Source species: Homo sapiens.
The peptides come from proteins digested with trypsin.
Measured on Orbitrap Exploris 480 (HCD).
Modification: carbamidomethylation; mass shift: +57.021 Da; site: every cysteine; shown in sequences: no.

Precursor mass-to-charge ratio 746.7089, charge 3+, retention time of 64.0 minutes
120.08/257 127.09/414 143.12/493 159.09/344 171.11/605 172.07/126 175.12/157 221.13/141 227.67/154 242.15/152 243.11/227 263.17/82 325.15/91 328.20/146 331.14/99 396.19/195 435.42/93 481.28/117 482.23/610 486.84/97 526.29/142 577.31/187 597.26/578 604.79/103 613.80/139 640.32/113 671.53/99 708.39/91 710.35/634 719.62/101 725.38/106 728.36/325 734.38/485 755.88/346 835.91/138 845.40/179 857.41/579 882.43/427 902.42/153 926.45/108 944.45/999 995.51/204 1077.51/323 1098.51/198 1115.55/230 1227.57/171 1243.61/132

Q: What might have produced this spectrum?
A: AVAGNISDPGLQK(+43.01)SFLDSGYR
Est. probability: 0.90

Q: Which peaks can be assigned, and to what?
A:
imm F 120.08
a2 143.12
b2 171.11
internal-GN 172.07
y1 175.12
b3 242.15
internal-AGN 243.11
b5-NH3 396.19
y4 482.23
b6 526.29
y5 597.26
y10-NH3 2+ 613.80
y6 710.35
b8 728.36
y13 2+ 755.88
y7 857.41
b10 882.43
y8-H2O 926.45
y8 944.45
b11 995.51
y9-NH3 1098.51
y9 1115.55
y10 1243.61

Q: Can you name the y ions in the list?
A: y1, y4, y5, y6, y7, y8, y9, y10 and y13.

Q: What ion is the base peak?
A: m/z: 944.45 | Ion: y8 | Description: the last 8 residues (SFLDSGYR), charge 1+

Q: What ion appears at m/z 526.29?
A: The m/z 526.29 peak is b6, meaning the first 6 residues (AVAGNI), charge 1+.

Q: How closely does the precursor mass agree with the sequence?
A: Error in ppm: -1.2 (calculated m/z 746.7098).